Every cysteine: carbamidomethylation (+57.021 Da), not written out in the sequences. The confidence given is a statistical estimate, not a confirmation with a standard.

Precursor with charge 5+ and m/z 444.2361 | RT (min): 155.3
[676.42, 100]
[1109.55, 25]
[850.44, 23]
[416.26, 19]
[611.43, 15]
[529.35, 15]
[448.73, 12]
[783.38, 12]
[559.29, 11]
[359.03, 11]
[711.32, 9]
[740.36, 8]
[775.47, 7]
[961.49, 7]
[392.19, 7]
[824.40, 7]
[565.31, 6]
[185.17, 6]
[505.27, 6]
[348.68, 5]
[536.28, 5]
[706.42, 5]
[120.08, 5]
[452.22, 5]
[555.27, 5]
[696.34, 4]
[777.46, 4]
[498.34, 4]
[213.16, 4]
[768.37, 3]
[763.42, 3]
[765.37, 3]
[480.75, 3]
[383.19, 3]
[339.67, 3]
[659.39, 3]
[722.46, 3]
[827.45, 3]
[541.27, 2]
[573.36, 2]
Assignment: MQSNLHILGDVLLSHSSTHK
Chance of being right: 90%
Molecular formula: C95H157N29O30S
Precursor mass error: +3.1 ppm
Explained intensity: 31%
Bond coverage: 8 of 19
Observed mass: 2216.144 Da
Residues whose order the peaks leave open: M1-H6, L8-D10, S16-K20
Annotated peaks: 1109.55 [b10], 448.73 [y8++], 783.38 [y7], 559.29 [y5], 711.32 [b6], 392.19 [y7++], 824.40 [b7], 505.27 [y9++], 348.68 [y6++], 452.22 [internal-SNLH], 555.27 [b10++], 696.34 [y6], 765.37 [y7-H2O], 383.19 [y7-H2O++], 339.67 [y6-H2O++], 541.27 [y5-H2O]

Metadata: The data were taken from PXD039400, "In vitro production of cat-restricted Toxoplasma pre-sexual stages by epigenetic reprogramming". The study's record names Homo sapiens and Toxoplasma gondii RH. Conditions of this sample: strain: RH AP2XII-1 mAID / AP2XI-2 mAID; material: infected human foreskin fibroblast cells; genotype: AP2XII-1 and AP2XI-2 conditional double knockdown (auxin-inducible degron); treatment: indole-3-acetic acid (AP2 depletion); time: 48 h; medium: DMEM with 10% fetal bovine serum. The sample was digested using trypsin. MS used: Q Exactive HF.